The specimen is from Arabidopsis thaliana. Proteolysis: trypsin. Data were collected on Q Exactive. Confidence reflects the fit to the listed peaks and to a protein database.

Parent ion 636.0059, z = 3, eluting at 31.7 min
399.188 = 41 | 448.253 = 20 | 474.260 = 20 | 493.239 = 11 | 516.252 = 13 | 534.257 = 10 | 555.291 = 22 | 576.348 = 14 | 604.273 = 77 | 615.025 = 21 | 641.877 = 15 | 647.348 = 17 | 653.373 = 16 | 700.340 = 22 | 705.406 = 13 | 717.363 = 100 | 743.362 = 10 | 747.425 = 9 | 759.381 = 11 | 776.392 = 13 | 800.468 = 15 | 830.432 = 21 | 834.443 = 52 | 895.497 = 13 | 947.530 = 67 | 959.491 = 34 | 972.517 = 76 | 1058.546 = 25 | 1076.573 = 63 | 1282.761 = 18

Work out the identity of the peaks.
ion	m/z
y4	448.25
y5	576.35
y6	705.41
y7	834.44
y8	947.53
y8++	474.26
y9	1076.57
b5	604.27
b6	717.36
b7	830.43
b8	959.49
y9-H2O	1058.55
b6-NH3	700.34
b8-CH4SO	895.50
internal EEKF	534.26

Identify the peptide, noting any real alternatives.
KM[Oxidation]EAQILELEEKFPGK
Confidence: confident
Runners-up: none close

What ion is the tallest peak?
The annotation at m/z 717.363 is b6, which stands for the first 6 residues (KMEAQI), charge 1+.

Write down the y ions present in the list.
y4, y5, y6, y7, y8 and y9.